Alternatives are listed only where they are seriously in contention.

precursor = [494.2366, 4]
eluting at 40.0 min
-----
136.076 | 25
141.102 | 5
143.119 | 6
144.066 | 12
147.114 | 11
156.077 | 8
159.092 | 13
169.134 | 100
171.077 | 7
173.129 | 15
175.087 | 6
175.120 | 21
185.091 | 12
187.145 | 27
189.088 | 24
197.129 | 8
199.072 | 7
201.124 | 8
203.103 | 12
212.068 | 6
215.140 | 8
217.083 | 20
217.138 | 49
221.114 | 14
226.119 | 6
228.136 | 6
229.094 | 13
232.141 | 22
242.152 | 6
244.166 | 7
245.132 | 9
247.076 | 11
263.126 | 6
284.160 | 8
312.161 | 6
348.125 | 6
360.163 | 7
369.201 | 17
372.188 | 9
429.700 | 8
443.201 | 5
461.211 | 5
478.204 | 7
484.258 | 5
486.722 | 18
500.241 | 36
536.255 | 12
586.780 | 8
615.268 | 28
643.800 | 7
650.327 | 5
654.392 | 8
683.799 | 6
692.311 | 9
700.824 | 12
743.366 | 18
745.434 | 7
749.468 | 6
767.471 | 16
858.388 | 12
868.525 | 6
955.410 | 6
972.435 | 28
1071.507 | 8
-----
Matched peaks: y1 +R = 175.120, y2 +G = 232.141, y3 +H = 369.201, y4 +M = 500.241, y5 +D = 615.268, y6 +K = 743.366, y6++ = 372.188, y7 +D = 858.388, y7++ = 429.700, y8 +N = 972.435, y8++ = 486.722, y9 +V = 1071.507, y9++ = 536.255, y10++ +T = 586.780, y11++ +N = 643.800, y12++ +N = 700.824, b2 +LM = 245.132, b3 +D = 360.163, b4 +T = 461.211, y8-NH3 = 955.410, y8-NH3++ = 478.204, y12-NH3++ = 692.311, b4-H2O = 443.201, a2 = 217.138, internal TV-CO = 173.129, internal TI-CO = 187.145, internal DT-CO = 189.088, internal TI-H2O = 197.129, internal DT-H2O = 199.072, internal TV = 201.124, internal TI = 215.140, internal DT = 217.083, internal IN = 228.136, internal NN = 229.094, internal MD = 247.076, internal MDT = 348.125
Match: LMDTINNTVNDKDMHGR
Match confidence: very high
Modifications: none; Formula: C79H132N26O29S2; Monoisotopic mass: 1972.9095 Da; Precursor error: +3.9 ppm; Bond coverage: 15 of 16; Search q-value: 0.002; Measured neutral mass: 1972.917 Da; Stretches of unproven order: L1-M2

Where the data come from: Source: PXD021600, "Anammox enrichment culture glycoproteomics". Organisms in this study: Candidatus Kuenenia stuttgartensis and Candidatus Brocadia sapporoensis. The sample: material: enrichment culture biomass. Peptides were generated by digestion with trypsin. Setup: Q Exactive, HCD.